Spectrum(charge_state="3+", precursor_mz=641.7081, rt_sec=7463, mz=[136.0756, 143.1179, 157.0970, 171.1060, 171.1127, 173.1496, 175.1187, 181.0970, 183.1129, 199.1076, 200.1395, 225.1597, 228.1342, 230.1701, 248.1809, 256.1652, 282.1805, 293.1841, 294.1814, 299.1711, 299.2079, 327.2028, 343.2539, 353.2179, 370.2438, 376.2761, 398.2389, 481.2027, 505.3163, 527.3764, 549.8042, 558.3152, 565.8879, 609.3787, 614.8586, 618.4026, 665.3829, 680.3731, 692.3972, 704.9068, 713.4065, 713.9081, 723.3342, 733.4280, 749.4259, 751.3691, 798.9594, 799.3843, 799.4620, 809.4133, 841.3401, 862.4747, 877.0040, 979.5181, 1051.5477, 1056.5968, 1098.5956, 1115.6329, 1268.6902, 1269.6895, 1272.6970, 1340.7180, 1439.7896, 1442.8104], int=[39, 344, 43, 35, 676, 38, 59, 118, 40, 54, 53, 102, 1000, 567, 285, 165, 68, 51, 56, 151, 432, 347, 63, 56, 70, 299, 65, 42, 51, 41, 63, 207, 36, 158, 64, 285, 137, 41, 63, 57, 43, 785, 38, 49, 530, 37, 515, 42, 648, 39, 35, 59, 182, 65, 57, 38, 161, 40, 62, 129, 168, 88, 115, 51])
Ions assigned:
376.2761  y1 +K[+229.1629]
505.3163  y2 +E
618.4026  y3 +L
733.4280  y4 +D
862.4747  y5 +E
1115.6329  y7 +PR
558.3152  y7++
614.8586  y8++ +L
665.3829  y9++ +T
713.9081  y10++ +P
749.4259  y11++ +A
798.9594  y12++ +V
877.0040  y14++ +GV
171.1127  b2 +VA
228.1342  b3 +G
327.2028  b4 +V
1098.5956  y7-NH3
549.8042  y7-NH3++
704.9068  y10-H2O++
143.1179  a2
200.1395  a3
299.2079  a4
157.0970  int(GV)
181.0970  int(PT-H2O)
199.1076  int(PT)
256.1652  int(GVV)
230.1701  intact tag
799.4620  y12++ isotope
ID: VAGVVAPTLPREDLEK[+229.1629]
Conf.: firm
Could also be: nothing close
Modified residues: a TMT 6/10/11-plex tag on K16
Molecular formula: C83[13C]4H148N21[15N]O26
Theoretical neutral mass: 1922.1040 Da
Backbone bonds with an ion: 13 of 15
Source protein: ATP-dependent DNA helicase Q1 (RECQL, P46063)
Species: Homo sapiens
Measured neutral mass: 1922.102 Da

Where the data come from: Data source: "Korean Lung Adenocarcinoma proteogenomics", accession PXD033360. The analysed material came from Homo sapiens. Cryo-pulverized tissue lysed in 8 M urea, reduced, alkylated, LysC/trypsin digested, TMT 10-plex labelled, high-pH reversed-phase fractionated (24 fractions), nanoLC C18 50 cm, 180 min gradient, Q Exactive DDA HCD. Experimental condition: material: lung tissue; clinical group: never-smoker lung adenocarcinoma without EGFR or ALK alteration; extract: tryptic peptides, high-pH reversed-phase fraction, global proteome; fraction: 3. Digestion enzyme: trypsin. The instrument was Q Exactive, and the fragmentation method was HCD.